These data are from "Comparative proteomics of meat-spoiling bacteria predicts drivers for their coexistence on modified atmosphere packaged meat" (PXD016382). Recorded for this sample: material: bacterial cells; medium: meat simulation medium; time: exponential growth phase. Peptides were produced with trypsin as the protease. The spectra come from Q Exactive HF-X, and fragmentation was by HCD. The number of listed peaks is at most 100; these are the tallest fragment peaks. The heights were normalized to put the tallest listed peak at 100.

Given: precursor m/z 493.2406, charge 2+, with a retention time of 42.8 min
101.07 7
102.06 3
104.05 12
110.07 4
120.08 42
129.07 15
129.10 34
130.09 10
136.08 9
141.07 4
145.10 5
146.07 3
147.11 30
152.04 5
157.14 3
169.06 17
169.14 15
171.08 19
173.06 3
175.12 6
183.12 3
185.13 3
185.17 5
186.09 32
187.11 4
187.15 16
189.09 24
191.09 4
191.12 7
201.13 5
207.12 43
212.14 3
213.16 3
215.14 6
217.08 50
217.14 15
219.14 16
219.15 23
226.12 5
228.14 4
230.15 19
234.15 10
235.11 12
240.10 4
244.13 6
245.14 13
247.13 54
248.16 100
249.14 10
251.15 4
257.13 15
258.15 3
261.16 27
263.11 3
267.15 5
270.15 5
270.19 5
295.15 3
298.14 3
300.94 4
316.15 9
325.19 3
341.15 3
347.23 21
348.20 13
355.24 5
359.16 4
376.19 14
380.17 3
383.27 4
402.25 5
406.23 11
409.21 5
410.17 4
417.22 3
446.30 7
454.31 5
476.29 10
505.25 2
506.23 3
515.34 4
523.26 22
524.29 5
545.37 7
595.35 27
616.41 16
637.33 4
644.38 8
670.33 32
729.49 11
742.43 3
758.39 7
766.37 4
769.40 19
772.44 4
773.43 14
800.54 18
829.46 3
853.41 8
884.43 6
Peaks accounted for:
120.08	immonium F
129.10	y1-H2O
130.09	y1-NH3
147.11	y1
189.09	a2
217.08	b2
244.13	y2-NH3
261.16	y2
298.14	b3-H2O
316.15	b3
359.16	y3-NH3
376.19	y3
505.25	y4-H2O
506.23	y4-NH3
523.26	y4
670.33	y5
769.40	y6
884.43	y7
Best hit: TDVFFDNK (almost certain, 99%)
Modifications: none
Precursor error: +11.5 ppm
Intensity explained: 29%
Bonds covered: 7 of 7
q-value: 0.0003
Precursor neutral mass: 984.467 Da
Another precursor seems to contribute: GQALAVVISK (2+), giving b2 186.09, y2 234.15, b3 257.13, y3 347.23, y4 446.30, y5 545.37, y6 616.41, y7 729.49, y8 800.54